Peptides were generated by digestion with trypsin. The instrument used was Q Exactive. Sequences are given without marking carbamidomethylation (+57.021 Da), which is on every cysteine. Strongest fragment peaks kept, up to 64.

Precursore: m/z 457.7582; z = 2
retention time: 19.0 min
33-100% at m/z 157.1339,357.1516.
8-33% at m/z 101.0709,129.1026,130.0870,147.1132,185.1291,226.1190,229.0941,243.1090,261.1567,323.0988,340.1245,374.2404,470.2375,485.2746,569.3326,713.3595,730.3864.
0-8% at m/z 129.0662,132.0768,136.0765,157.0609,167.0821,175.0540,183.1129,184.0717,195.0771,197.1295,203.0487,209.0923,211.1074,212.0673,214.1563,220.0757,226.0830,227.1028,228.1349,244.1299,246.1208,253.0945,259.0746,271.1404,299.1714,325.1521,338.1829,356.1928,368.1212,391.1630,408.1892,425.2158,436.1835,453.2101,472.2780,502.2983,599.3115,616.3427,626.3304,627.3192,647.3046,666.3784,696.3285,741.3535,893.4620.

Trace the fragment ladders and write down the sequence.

Neutral precursor mass: 913.502 Da, from m/z 457.7582 at charge 2+.

y ions: C-terminus first, starting mass water plus a proton (19.018):
y1 147.1132: +128.0954 = K
y2 261.1567: +114.0435 = N
y3 374.2404: +113.0837 = L/I
y4 502.2983: +128.0579 = Q
y5 616.3427: +114.0444 = N
y6 730.3864: +114.0437 = N
Gap from the last y ion to MH+: 184.12 = maybe A + L/I; order not shown

b series | from N-terminus | start H+ (1.007):
b2 185.1291: +184.1218 = maybe A + L/I; order not shown
b3 299.1714: +114.0423 = N

What the steps support is {184.1218}NNQLNK; they leave the rest open. L is written for L/I.

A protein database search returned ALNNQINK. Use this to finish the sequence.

184.1218: AL, 184.121 by calculation
Whole peptide: calculated 913.498 Da, measured 913.502.

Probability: 99%
Matched peaks:
147.1132: y(1)
261.1567: y(2)
374.2404: y(3)
502.2983: y(4)
616.3427: y(5)
730.3864: y(6)
185.1291: b(2)
299.1714: b(3)
129.1026: y(1)-H2O
130.0870: y(1)-NH3
244.1299: y(2)-NH3
485.2746: y(4)-NH3
599.3115: y(5)-NH3
713.3595: y(6)-NH3
157.1339: a(2)
228.1349: internal-LN
229.0941: internal-NN
243.1090: internal-NQ
356.1928: internal-NQI
357.1516: internal-NNQ
470.2375: internal-LNNQ
101.0709: imm. Q